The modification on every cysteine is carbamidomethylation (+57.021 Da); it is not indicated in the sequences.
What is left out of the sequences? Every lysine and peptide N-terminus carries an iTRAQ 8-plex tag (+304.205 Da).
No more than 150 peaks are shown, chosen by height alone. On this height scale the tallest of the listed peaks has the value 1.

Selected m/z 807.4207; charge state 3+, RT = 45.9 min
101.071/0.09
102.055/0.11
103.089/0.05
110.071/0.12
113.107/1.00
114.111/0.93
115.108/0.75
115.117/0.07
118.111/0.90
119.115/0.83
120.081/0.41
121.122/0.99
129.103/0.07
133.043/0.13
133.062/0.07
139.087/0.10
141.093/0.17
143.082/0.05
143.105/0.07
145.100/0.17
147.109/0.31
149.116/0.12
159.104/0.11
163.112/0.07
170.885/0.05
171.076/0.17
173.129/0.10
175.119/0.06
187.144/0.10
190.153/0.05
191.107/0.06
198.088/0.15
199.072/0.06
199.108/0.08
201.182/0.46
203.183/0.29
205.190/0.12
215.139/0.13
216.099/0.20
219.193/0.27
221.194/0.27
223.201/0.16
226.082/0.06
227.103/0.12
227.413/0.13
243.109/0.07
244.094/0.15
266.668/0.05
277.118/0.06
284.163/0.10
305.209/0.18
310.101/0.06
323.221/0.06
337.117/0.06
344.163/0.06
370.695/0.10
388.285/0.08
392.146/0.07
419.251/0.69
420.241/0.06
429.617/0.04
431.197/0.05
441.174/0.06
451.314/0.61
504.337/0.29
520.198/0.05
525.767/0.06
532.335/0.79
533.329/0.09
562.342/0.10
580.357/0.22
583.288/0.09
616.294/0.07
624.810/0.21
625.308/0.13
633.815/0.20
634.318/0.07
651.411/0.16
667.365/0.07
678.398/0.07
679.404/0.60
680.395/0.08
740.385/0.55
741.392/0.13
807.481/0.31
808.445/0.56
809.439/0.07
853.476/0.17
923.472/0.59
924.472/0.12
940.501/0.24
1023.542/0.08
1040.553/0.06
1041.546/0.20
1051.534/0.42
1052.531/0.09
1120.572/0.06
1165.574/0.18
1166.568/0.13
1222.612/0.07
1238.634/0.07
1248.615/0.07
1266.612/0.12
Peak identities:
y1: 451.314
y2: 580.357
y3: 740.385
y3^2: 370.695
y4: 853.476
y5: 940.501
y6: 1041.546
b1: 419.251
b2: 532.335
b3: 679.404
b5: 923.472
b6: 1051.534
b7: 1165.574
b8: 1266.612
y2-H2O: 562.342
y6-H2O: 1023.542
b8-H2O: 1248.615
a2: 504.337
a3: 651.411
internal-TL-CO: 187.144
internal-TL: 215.139
internal-QN: 243.109
internal-FE: 277.118
internal-FEDQ: 520.198
Imm-Q: 101.071
Imm-E: 102.055
Imm-C(cam): 133.043
cleaved tag: 305.209
tag reporter: 113.107
tag reporter: 114.111
tag reporter: 115.108
tag reporter: 115.117
tag reporter: 118.111
tag reporter: 119.115
tag reporter: 121.122
y3 iso1: 741.392
b5 iso1: 924.472
b6 iso1: 1052.531
b7 iso1: 1166.568
ID: NLFEDQNTLTSICEK
Match probability: 0.99
Other contenders: n/a
Modified residues: only the fixed ones; Chemical formula: C90[13C]14H170N26[15N]2O35S; Calculated mass: 2419.2514 Da; Precursor mass error: -4.6 ppm; Backbone bonds with an ion: 13 of 14; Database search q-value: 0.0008; Source protein: Exportin-2 (CSE1L, A0A8C2SFR4); Observed mass: 2419.240 Da

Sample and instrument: In terms of species, the sample is from Capra hircus. Experimental condition: strain: Anhui white goat; material: ovary; itraq mix: prepubertal and pubertal ovaries. Enzyme: trypsin. Mass spectrometer: Q Exactive HF.